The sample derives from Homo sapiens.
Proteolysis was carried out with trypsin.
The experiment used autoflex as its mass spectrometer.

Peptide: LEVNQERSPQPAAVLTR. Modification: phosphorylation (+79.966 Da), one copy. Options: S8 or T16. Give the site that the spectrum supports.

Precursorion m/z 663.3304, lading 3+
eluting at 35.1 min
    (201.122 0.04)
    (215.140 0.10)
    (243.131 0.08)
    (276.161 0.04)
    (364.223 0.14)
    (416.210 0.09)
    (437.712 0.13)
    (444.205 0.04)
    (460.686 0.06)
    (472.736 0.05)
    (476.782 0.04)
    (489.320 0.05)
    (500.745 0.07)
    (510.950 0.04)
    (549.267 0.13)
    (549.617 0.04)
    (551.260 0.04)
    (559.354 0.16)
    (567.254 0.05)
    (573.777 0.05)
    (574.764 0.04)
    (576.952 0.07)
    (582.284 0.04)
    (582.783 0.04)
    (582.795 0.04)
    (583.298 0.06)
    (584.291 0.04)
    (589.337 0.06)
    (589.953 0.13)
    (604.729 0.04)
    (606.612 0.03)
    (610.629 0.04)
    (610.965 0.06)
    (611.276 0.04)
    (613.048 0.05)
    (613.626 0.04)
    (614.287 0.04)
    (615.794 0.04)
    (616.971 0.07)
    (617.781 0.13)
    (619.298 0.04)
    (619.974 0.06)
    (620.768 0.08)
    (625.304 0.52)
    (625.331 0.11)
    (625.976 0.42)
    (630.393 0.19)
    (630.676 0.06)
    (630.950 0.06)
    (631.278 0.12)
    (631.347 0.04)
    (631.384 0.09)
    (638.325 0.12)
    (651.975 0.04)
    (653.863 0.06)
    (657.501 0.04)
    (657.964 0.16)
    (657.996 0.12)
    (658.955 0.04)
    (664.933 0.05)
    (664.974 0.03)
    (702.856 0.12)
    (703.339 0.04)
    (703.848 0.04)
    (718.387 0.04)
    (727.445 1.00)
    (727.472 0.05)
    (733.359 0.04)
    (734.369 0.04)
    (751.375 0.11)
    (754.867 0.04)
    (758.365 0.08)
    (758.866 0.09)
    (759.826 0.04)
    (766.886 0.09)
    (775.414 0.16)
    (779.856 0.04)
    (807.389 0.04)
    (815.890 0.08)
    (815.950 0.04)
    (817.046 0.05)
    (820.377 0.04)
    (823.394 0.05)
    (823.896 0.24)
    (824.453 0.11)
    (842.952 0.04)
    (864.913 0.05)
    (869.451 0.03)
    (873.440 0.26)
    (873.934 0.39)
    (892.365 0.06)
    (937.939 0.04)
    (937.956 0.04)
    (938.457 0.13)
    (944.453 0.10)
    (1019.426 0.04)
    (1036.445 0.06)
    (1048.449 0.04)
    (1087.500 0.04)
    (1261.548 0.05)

site: S8 | peptide: LEVNQERS[+79.9663]PQPAAVLTR. Ion evidence (y5 at 559.354, y6 at 630.393 and y7 at 727.445) fits S8, not T16.

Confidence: 0.99
Peaks accounted for: y5 559.354; y6 630.393; y7 727.445; y7++ 364.223; y9++ 476.782; y11++ 638.325; y12++ 702.856; y13++ 766.886; y14++ 823.896; y15++ 873.440; y16++ 937.956; b2 243.131; b7 869.451; b8 1036.445; b9++ 567.254; b10 1261.548; b10++ 631.278; y11-H3PO4++ 589.337; y12-H3PO4++ 653.863; y13-NH3++ 758.365; y15-H3PO4++ 824.453; y15-NH3++ 864.913; b8-H3PO4 938.457; b8-NH3 1019.426; b10-H3PO4++ 582.284; a2 215.140; p-H3PO4+++ 630.676; b10-H3PO4++ isotope 582.783; y13-NH3++ isotope 758.866; y15++ isotope 873.934